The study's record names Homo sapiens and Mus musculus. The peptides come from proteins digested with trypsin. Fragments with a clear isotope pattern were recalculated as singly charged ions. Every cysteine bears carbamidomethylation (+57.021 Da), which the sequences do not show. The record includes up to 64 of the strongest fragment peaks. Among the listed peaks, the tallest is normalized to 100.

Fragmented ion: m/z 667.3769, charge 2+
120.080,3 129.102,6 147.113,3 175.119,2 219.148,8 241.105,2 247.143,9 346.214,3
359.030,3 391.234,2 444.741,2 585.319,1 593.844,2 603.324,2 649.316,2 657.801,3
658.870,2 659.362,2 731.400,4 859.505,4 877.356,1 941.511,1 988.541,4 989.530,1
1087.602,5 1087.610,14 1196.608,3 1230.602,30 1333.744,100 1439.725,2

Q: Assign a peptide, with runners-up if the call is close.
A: FVVEKAEQQKK - confident

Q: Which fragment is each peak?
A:
120.080 → imm(F)
129.102 → y1-H2O
147.113 → y1
219.148 → a2
247.143 → b2
346.214 → b3
585.319 → b10-H2O^2+
593.844 → y10^2+
658.870 → precursor-NH3^2+
731.400 → y6
859.505 → y7
988.541 → y8
1087.610 → y9
1333.744 → precursor

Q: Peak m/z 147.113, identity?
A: The ion observed at m/z 147.113 is y1. It represents the last residue (K), charge 1+.

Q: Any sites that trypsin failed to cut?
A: missed=2; after K5 and K10.